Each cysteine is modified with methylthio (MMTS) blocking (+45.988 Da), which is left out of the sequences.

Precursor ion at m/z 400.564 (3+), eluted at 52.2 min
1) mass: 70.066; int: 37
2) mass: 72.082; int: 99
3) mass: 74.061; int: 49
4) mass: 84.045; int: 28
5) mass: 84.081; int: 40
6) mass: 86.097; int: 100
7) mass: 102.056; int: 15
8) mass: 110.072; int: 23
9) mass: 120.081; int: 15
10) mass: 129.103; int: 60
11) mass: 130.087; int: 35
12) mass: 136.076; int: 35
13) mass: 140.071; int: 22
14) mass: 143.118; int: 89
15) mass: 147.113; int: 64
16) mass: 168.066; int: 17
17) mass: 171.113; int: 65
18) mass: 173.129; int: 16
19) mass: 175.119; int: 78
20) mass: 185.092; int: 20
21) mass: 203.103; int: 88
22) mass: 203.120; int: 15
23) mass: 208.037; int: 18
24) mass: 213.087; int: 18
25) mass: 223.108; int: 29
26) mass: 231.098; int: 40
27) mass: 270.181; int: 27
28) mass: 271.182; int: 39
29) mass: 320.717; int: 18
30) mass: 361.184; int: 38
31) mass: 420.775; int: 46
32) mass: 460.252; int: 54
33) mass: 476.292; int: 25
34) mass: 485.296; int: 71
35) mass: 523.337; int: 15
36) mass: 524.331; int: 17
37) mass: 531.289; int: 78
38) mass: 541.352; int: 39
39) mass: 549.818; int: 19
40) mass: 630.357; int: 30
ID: TEETVVPLRR 0.99
PTMs: none; Chemical formula: C51H90N16O17; Calculated monoisotopic mass: 1198.6670 Da; Matched intensity: 51%; Bond coverage: 6 of 9; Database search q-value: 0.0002; Protein: ATPase family AAA domain-containing protein 5 (Atad5, Q4QY64); Residues: 705-714; Neutral mass: 1198.670 Da; Residues the ladder does not order: T4-V5, P7-R9
Annotated peaks: 70.066 = P immonium, 72.082 = V immonium, 74.061 = a1, 84.045 = E-H2O immonium, 86.097 = L/I immonium, 102.056 = E immonium, 175.119 = y1, 203.103 = a2, 213.087 = b2-H2O, 231.098 = b2, 271.182 = y4++, 320.717 = y5++, 420.775 = y7++, 476.292 = y8-H2O++, 485.296 = y8++, 524.331 = y4-NH3, 541.352 = y4, 549.818 = y9++
Looks chimeric with: GLVAVGER/2 at m/z 400.73, with 171.113 = b2, 270.181 = b3, 361.184 = y3, 460.252 = y4, 531.289 = y5, 630.357 = y6

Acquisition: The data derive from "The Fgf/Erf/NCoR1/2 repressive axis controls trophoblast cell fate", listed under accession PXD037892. Taxonomy: Mus musculus. Recorded for this sample: strain: TSGFP trophoblast stem cell line; material: trophoblast stem cells; genotype: Tbl1x-3xFlag overexpression; treatment: PD0325901; dose: 3 µM; extract: anti-FLAG co-immunoprecipitation of nuclear extract, on-bead digest; method: Q Exactive HF. Proteins were subjected to digestion with trypsin. Note that fragmentation was by HCD.